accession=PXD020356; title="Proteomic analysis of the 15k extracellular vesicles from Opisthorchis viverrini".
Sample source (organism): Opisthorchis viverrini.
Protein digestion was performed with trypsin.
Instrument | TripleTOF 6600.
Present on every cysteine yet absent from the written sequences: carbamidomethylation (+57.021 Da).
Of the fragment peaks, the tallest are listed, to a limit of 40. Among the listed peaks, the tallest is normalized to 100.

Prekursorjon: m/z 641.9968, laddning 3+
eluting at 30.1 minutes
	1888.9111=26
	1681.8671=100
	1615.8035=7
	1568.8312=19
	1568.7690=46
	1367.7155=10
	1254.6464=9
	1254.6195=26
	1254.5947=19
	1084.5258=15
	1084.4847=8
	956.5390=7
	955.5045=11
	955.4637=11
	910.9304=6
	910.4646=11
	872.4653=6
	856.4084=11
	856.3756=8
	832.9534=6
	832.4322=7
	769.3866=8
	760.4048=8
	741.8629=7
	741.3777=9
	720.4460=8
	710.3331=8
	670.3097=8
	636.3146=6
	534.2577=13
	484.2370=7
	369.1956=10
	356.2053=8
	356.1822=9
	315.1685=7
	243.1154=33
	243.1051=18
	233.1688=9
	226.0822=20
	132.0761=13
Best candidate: NQLSNIGIEVSVWDHGR
Probability correct: 0.99
Lower-ranked matches: none in contention
PTMs: none | Chemical formula: C83H130N26O27 | Calculated mass: 1922.9599 Da | Explained intensity: 59% | Bond coverage: 11 of 16 | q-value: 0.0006 | Residues the ladder does not order: N1-Q2, G7-I8, W13-D14, H15-R17
Fragment assignments:
369.20: y3
670.31: y5
769.39: y6
856.41: y7
955.46: y8
1084.53: y9
1254.62: y11
1367.72: y12
741.38: y13++
1568.77: y14
1681.87: y15
243.11: b2
1254.65: b12
534.26: y9-NH3++
832.43: y15-H2O++
226.08: b2-NH3
710.33: b7-NH3
636.31: prec-NH3+++
315.17: int LSN